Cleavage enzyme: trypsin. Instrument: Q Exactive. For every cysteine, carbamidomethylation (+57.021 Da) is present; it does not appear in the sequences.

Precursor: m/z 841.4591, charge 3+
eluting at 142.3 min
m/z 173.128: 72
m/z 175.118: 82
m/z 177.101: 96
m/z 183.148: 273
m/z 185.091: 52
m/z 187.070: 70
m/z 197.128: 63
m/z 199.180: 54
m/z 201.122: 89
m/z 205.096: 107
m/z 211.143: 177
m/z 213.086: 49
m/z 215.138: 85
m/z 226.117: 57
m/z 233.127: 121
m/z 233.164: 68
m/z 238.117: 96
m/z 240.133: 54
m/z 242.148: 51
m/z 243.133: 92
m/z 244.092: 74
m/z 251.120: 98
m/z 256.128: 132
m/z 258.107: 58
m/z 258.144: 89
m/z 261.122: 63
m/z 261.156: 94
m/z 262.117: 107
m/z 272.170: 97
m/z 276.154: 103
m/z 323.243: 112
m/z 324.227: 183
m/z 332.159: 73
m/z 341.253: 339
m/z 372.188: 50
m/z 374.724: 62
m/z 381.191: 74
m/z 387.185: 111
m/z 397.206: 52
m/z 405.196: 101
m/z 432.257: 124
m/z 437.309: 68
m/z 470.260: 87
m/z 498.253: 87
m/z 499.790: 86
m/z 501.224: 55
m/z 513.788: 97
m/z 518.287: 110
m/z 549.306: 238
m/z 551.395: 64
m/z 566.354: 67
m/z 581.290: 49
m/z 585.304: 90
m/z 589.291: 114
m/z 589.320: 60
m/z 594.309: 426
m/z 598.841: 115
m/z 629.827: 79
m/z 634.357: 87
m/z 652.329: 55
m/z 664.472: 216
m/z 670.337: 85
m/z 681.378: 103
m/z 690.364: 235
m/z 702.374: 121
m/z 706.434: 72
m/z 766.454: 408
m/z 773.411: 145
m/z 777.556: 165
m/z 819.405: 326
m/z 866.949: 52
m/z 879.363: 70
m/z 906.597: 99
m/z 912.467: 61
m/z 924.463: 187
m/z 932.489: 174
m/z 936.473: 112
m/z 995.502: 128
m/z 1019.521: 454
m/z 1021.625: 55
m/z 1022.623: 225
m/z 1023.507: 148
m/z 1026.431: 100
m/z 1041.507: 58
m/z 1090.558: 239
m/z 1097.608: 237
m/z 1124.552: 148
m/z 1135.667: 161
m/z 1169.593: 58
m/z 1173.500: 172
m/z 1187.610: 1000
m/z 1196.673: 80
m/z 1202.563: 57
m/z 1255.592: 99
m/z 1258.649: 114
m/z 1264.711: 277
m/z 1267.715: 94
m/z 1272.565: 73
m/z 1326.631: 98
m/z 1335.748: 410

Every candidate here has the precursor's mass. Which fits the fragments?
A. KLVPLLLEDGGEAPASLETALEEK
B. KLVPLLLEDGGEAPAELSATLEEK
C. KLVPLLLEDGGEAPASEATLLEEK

Answer: A
Matched b and y fragment ions: 21 for A, 19 for B and 19 for C.

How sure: 99%
Fragment assignments:
int SL-CO	173.128
int GE	187.070
int VP	197.128
int SL	201.122
b_4-NH3++	211.143
int LE-CO	215.138
int PAS-H2O	238.117
int APA	240.133
int LE	243.133
int GGE	244.092
int PAS	256.128
int GEA	258.107
y_2-H2O+	258.144
y_2+	276.154
b_3-H2O+	323.243
b_3-NH3+	324.227
b_3+	341.253
y_3-H2O+	387.185
y_3+	405.196
int PLLL	437.309
int PASLE	498.253
b_5+	551.395
int PLLLE	566.354
y_11-H2O++	585.304
y_5+	589.320
y_11++	594.309
y_12++	629.827
b_6+	664.472
int PLLLED	681.378
y_6+	690.364
b_7+	777.556
y_7+	819.405
b_8+	906.597
y_8+	932.489
y_9+	1019.521
b_9+	1021.625
y_10+	1090.558
b_11+	1135.667
y_11-H2O+	1169.593
y_11+	1187.610
y_12+	1258.649
b_12+	1264.711
b_13+	1335.748
Looks chimeric with: RLPALTNPYAVAMTSYALAQENK (3+, m/z 841.44): y_2+ 261.156, y_5+ 589.291, y_6+ 702.374, b_7+ 766.454, y_7+ 773.411, y_8+ 936.473, y_9+ 1023.507, b_10+ 1097.608, y_10+ 1124.552, b_11+ 1196.673, y_11+ 1255.592, b_12+ 1267.715, y_12+ 1326.631